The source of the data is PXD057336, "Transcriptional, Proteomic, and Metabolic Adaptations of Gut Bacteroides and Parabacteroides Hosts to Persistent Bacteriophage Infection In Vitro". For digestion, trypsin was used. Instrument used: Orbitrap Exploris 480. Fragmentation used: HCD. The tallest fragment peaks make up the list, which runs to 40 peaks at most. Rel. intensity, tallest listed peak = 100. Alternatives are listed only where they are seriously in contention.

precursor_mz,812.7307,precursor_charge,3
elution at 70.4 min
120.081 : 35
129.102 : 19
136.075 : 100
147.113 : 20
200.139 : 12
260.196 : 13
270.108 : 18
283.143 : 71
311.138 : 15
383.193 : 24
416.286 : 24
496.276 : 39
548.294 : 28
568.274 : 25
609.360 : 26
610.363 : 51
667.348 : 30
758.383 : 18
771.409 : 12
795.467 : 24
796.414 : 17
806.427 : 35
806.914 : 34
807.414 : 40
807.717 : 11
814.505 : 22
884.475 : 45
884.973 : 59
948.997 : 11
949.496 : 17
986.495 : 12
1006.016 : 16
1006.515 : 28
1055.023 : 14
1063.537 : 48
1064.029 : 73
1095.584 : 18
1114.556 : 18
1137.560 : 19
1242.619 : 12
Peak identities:
  120.08 imm F
  129.10 y1-H2O
  136.08 imm Y
  147.11 y1
  260.20 y2
  283.14 a2
  311.14 b2
  416.29 y4
  806.43 y14^2
  807.41 y7
  884.48 y16^2
  884.97 y16^2+i
  949.00 y17^2
  949.50 y17^2+i
  1006.02 y18^2
  1006.52 y18^2+i
  1055.02 y19-NH3^2
  1063.54 y19^2
Possible sequences:
1. YFDNEGVATEHRPIFEN(+0.98)GVLK	0.85
Formula: C110H162N28O35; Calculated mass: 2435.1757 Da; Intensity explained: 53%; Cleavages seen: 9 of 20; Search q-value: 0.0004